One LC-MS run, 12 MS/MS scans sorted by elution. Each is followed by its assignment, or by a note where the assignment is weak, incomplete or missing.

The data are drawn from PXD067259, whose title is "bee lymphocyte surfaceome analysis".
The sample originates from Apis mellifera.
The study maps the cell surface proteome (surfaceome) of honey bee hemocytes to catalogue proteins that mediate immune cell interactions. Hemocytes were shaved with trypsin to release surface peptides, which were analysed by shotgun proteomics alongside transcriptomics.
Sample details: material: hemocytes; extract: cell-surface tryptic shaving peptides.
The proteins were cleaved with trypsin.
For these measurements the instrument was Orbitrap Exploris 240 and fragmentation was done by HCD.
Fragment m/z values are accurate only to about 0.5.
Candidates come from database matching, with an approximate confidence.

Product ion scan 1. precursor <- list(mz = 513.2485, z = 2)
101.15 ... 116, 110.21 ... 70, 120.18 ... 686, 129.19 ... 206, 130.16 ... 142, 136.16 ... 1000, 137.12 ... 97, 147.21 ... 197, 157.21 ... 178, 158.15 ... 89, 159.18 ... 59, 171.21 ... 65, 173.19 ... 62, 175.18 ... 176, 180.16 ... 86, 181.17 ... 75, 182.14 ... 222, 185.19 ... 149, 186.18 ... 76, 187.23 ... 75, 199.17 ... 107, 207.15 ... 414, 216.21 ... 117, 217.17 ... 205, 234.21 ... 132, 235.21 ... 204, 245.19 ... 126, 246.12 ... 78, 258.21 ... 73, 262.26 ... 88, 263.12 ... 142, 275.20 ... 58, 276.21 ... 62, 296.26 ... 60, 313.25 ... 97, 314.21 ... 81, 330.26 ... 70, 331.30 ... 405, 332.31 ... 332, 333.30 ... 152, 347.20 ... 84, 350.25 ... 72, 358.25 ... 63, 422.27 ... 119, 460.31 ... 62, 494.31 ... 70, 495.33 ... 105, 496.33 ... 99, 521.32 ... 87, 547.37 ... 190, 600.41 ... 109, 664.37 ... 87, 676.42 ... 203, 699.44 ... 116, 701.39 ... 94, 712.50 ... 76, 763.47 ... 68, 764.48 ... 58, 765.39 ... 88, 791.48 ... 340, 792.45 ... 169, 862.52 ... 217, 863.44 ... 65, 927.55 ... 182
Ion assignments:
- y1-18, 157.21
- y1, 175.18
- a2, 207.15
- b2-18, 217.17
- b2, 235.21
- y2-18, 258.21
- y2, 276.21
- y3-17, 330.26
- y3, 347.20
- b3, 350.25
- y4, 460.31
- y5, 547.37
- y6, 676.42
- y7, 791.48
- y7 13C, 792.45
- y8, 862.52
- y8 13C, 863.44
Call: YADESIATR - 99%
Monoisotopic mass: 1024.4825 Da; Protein match: Transcription elongation factor SPT5 (LOC413814, A0A7M7G8V2); Species: Apis mellifera; Precursor neutral mass: 1024.482 Da

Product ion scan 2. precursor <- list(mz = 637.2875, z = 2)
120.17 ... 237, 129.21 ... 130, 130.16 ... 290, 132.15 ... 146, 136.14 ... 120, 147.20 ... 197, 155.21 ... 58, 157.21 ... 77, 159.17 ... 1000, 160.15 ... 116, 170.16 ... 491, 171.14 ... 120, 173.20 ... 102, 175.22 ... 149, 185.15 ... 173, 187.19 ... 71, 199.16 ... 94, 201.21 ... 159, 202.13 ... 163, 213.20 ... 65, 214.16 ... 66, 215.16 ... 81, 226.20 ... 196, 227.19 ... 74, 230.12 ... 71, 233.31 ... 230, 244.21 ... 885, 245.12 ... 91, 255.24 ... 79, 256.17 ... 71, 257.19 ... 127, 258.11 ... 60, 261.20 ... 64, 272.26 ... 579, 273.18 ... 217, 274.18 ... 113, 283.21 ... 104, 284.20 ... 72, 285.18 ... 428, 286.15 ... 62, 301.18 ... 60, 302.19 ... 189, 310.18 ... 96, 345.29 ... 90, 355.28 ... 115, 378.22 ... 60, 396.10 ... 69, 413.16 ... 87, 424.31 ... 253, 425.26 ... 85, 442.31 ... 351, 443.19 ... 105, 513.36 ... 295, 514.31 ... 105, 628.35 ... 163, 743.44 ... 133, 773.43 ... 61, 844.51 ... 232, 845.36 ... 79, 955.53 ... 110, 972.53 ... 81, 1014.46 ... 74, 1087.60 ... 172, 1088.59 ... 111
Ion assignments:
- y1-18, 129.21
- y1-17, 130.16
- y1, 147.20
- y2-18, 226.20
- y2, 244.21
- y5(2+), 257.19
- b2, 302.19
- y3, 345.29
- b3-17, 413.16
- y4-18, 424.31
- y4, 442.31
- y4 13C, 443.19
- y5, 513.36
- y7, 743.44
- y8, 844.51
- y8 13C, 845.36
- y9-17, 955.53
- y9, 972.53
- y10, 1087.60
- y10 13C, 1088.59
Call: WDQTDDAPTPK - 99%
Monoisotopic mass: 1272.5622 Da; Protein match: Splicing factor 3B subunit 1 isoform X1 (551331, A0A7M7R997); Species: Apis mellifera; Precursor neutral mass: 1272.560 Da

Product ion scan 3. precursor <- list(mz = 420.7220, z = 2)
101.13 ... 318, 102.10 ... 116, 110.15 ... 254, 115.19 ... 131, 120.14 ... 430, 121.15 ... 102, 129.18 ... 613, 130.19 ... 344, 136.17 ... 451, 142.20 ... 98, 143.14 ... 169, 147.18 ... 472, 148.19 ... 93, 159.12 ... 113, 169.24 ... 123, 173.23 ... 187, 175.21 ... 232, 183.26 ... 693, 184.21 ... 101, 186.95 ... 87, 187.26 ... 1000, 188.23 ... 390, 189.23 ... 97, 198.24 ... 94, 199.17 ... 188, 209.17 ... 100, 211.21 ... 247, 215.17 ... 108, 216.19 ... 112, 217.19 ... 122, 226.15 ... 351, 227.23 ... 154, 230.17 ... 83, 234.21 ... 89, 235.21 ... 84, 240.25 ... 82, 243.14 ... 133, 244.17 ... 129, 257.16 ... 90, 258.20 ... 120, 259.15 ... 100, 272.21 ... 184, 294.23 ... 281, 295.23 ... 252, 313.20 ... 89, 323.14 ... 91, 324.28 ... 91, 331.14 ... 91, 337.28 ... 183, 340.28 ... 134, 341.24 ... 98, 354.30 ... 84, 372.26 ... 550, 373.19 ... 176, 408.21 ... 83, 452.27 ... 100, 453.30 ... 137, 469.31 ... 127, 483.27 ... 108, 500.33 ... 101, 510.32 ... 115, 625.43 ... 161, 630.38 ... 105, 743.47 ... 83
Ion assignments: none
Call: no reliable match
Precursor neutral mass: 839.429 Da

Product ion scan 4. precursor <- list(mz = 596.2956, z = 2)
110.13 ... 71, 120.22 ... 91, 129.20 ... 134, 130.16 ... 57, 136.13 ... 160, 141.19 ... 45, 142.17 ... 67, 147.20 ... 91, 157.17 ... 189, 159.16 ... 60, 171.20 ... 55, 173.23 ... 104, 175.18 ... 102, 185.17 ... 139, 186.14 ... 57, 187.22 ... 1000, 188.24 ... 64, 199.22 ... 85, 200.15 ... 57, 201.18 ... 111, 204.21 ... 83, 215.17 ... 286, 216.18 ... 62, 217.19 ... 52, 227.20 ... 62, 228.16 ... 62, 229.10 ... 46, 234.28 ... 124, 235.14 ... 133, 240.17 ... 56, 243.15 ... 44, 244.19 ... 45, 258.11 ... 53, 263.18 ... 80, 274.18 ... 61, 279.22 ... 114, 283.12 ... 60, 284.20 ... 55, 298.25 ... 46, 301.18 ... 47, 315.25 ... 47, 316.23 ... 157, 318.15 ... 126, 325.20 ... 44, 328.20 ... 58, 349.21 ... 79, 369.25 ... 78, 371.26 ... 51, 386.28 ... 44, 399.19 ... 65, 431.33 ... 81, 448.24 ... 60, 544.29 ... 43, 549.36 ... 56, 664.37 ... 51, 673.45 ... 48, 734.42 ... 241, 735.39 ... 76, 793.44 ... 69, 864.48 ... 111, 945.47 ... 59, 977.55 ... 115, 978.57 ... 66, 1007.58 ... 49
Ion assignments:
- y1-18, 129.20
- y1, 147.20
- y2-17, 187.22
- y2, 204.21
- a2, 235.14
- b2, 263.18
- y3-17, 301.18
- y3, 318.15
- y4, 431.33
- y6, 673.45
Call: MMQQEIINGK - 99%
Monoisotopic mass: 1190.5788 Da; Protein match: Uncharacterized protein LOC725122 isoform X2 (LOC725122, A0A7M7IGK1); Species: Apis mellifera; Precursor neutral mass: 1190.577 Da

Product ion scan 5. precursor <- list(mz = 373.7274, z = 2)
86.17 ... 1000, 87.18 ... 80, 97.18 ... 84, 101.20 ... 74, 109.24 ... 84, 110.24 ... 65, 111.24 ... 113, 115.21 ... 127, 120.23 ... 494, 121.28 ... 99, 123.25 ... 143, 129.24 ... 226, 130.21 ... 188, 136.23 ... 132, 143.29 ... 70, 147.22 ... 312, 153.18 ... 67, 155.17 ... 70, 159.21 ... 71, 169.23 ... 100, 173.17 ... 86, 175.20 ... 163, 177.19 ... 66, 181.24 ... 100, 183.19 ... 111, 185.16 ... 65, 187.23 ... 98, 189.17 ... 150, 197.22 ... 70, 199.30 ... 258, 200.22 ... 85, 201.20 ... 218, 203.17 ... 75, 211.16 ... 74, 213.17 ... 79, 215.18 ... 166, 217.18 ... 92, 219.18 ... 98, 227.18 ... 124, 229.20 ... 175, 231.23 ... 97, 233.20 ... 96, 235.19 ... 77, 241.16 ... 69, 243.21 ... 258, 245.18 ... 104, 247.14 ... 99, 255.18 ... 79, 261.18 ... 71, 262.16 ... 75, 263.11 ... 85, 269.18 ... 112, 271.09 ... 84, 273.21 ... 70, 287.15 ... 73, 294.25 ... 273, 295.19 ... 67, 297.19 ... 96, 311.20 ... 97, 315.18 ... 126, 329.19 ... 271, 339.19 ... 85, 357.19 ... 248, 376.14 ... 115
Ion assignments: none
Call: unassigned
Precursor neutral mass: 745.440 Da

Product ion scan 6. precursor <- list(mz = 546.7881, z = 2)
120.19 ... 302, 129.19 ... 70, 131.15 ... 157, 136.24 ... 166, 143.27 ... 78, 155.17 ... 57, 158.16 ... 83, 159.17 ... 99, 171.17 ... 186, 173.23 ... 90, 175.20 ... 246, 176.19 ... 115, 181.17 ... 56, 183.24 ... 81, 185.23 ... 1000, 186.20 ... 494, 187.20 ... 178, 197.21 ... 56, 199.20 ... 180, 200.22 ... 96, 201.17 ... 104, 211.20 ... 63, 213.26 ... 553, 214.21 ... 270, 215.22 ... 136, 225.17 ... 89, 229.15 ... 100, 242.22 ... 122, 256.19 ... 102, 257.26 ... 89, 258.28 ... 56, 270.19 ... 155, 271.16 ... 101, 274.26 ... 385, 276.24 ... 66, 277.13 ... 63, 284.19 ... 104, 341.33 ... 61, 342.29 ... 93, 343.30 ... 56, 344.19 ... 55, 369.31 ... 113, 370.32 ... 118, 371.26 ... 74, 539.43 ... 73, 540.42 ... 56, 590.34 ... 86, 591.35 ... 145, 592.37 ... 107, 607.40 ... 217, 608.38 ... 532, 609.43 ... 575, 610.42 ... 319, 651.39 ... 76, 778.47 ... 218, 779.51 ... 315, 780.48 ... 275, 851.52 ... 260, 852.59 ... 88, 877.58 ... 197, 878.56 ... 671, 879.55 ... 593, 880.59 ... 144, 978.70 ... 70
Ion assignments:
- immonium F, 120.19
- y1-17, 158.16
- y1, 175.20
- b2-17, 225.17
- b2, 242.22
- y2-18, 256.19
- y2, 274.26
- y5, 651.39
- y7, 851.52
- y7 13C, 852.59
Call: LQSIFDDVR - 50%
Precursor neutral mass: 1091.562 Da

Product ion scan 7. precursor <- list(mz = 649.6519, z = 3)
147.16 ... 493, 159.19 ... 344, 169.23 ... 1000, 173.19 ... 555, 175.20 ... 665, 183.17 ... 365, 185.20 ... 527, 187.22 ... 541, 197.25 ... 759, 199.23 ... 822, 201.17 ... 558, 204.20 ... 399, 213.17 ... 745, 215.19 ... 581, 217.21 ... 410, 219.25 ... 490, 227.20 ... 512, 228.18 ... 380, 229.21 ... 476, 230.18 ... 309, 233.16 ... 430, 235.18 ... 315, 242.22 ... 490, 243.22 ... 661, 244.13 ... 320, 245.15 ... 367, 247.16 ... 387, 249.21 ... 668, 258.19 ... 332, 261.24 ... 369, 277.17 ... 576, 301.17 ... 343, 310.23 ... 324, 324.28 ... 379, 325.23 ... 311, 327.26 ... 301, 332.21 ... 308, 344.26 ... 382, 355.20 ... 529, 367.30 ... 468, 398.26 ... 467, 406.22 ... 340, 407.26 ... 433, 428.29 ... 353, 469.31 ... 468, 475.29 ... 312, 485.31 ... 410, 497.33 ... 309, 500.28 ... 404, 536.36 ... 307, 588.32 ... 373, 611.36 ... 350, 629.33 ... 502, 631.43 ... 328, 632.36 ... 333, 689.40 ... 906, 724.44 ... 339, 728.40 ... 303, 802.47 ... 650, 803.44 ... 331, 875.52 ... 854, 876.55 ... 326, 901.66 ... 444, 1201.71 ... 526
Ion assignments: none
Call: none found
Precursor neutral mass: 1945.934 Da

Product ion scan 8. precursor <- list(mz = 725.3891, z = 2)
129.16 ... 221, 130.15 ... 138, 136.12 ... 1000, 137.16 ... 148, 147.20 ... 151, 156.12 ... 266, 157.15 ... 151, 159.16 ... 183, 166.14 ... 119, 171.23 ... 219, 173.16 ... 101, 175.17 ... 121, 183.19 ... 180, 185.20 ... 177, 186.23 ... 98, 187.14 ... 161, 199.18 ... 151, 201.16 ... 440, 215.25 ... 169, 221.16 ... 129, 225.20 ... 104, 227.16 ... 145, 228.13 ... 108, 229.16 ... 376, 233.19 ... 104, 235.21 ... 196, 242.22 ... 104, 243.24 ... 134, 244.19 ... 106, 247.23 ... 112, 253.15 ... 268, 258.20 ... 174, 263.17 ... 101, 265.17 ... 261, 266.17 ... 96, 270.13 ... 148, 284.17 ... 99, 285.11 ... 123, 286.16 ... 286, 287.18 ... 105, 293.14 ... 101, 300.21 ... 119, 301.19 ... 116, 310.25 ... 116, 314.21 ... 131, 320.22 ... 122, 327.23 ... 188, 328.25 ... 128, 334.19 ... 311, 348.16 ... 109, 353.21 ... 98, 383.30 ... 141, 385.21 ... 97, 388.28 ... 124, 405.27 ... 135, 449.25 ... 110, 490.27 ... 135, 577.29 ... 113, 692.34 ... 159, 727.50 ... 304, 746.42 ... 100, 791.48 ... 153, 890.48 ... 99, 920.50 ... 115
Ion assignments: none
Call: unassigned
Precursor neutral mass: 1448.764 Da

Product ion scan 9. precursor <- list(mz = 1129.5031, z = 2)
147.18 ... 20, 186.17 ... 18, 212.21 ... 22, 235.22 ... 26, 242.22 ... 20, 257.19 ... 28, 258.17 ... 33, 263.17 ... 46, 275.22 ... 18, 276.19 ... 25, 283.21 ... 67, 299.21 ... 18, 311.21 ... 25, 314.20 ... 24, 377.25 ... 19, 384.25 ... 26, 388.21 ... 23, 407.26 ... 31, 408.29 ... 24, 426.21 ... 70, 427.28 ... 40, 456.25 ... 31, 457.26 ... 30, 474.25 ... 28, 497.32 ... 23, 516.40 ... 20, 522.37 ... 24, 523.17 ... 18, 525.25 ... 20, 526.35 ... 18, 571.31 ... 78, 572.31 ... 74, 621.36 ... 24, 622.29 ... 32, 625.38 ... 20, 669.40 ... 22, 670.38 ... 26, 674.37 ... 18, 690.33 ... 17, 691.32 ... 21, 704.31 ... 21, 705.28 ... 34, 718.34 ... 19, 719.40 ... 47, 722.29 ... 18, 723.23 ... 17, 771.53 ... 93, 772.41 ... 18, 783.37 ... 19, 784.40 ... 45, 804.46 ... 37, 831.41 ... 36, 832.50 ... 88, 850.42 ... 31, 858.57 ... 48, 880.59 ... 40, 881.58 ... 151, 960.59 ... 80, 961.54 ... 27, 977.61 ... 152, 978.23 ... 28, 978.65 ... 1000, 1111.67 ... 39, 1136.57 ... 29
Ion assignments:
- y1, 147.18
- y2-18, 257.19
- y2-17, 258.17
- y2, 275.22
- a2, 283.21
- b2, 311.21
- y3, 388.21
- b3, 426.21
- y4, 516.40
- y7, 771.53
- y7 13C, 772.41
- y8, 858.57
- y10, 1136.57
Call: YFDFQEEYYDSPGTQLQK - 90%
Monoisotopic mass: 2256.9851 Da; Protein match: Arp2/3 complex 34 kDa subunit (551784, A0A7M7R879); Species: Apis mellifera; Precursor neutral mass: 2256.992 Da

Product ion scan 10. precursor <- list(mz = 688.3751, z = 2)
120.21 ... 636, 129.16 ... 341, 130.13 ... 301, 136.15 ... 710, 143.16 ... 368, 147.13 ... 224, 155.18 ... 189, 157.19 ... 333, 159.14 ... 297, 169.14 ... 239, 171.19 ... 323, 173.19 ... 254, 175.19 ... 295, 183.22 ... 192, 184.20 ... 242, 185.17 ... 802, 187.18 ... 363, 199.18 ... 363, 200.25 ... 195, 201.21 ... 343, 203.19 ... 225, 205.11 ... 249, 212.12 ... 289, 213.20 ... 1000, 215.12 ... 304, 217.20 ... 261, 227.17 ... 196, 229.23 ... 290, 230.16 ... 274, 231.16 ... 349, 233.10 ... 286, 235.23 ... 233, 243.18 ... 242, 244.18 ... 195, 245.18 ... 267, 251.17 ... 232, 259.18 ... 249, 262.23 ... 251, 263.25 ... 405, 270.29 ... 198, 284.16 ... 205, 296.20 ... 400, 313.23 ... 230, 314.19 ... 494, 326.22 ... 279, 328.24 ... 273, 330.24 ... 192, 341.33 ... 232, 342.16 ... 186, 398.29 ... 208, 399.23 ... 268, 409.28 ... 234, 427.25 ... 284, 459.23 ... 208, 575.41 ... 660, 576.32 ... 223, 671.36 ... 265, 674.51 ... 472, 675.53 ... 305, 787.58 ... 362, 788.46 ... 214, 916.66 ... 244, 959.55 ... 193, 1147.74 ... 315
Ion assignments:
- y1-18, 157.19
- y1, 175.19
- b2-18, 212.12
- b2-17, 213.20
- y2-17, 245.18
- y2, 262.23
- b3-18, 313.23
- b3-17, 314.19
- y5, 575.41
- y5 13C, 576.32
- y6, 674.51
- y7, 787.58
- y7 13C, 788.46
- y8, 916.66
Call: QTTEELVSLLSR - 98%
Monoisotopic mass: 1374.7355 Da; Protein match: Phenylalanine--tRNA ligase beta subunit (551101, A0A7M7IP86); Species: Apis mellifera; Precursor neutral mass: 1374.736 Da

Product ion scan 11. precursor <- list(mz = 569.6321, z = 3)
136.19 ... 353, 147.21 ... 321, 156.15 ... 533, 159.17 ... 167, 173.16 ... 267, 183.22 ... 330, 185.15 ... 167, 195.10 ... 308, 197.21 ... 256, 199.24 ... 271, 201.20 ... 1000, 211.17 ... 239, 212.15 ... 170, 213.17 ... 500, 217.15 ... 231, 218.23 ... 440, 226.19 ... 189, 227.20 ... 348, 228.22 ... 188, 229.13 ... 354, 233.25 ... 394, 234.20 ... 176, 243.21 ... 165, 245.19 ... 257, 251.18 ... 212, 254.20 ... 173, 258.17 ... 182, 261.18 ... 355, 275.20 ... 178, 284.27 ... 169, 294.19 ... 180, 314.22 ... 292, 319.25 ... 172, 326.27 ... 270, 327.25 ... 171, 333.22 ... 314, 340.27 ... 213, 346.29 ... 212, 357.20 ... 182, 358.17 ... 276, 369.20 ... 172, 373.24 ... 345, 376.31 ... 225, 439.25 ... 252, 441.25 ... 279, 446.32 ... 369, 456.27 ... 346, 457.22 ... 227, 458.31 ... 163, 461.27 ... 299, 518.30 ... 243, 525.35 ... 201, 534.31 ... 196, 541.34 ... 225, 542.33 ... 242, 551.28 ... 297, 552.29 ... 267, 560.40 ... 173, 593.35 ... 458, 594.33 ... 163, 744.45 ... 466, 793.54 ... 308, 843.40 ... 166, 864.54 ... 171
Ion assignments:
- y1, 147.21
- y2, 218.23
- b2, 258.17
- y3, 333.22
- b3, 373.24
- y4, 446.32
- y5, 593.35
- y5 13C, 594.33
- b6, 744.45
- y7, 793.54
- b7, 843.40
- y8, 864.54
Call: KEDIEEVASLFLDAK - 99%
Monoisotopic mass: 1705.8774 Da; Protein match: RuvB-like helicase (409544, A0A7M7R5E0); Species: Apis mellifera; Precursor neutral mass: 1705.874 Da

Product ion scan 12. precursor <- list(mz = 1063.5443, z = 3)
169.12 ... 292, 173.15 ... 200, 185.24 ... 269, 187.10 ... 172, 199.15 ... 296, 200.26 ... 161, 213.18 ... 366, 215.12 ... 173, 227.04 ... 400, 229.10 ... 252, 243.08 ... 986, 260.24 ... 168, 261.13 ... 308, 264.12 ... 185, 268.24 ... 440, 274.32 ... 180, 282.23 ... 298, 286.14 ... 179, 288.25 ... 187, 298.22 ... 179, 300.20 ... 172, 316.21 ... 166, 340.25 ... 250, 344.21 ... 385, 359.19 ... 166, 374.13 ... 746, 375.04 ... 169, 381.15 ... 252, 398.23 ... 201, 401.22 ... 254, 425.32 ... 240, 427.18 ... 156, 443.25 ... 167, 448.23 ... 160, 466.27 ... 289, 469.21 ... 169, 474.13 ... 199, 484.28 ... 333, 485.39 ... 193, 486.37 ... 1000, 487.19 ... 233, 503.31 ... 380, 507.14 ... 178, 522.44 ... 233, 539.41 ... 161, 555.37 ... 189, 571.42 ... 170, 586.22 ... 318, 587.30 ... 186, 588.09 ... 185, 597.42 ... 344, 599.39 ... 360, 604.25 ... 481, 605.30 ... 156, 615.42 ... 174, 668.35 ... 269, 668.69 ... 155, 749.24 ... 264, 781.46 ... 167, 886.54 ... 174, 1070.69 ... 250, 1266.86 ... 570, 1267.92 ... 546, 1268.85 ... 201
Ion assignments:
- a2, 215.12
- b2, 243.08
- y2, 260.24
- y5(2+), 300.20
- b3, 374.13
- b3 13C, 375.04
- y4, 486.37
- y4 13C, 487.19
- b4, 503.31
- b5-18, 586.22
- y5, 599.39
- b5, 604.25
- b5 13C, 605.30
- b6-18, 749.24
- y7-18, 781.46
- y8, 886.54
- y10, 1070.69
- y12, 1266.86
- y12 13C, 1267.92
Call: (ac)-AEMETYDDIVVPTTTTLPVALSAELPEIK - 90%
Monoisotopic mass: 3187.6098 Da; Protein match: 40S ribosomal protein S5 (409728, A0A7M7LPS5); Species: Apis mellifera; Precursor neutral mass: 3187.611 Da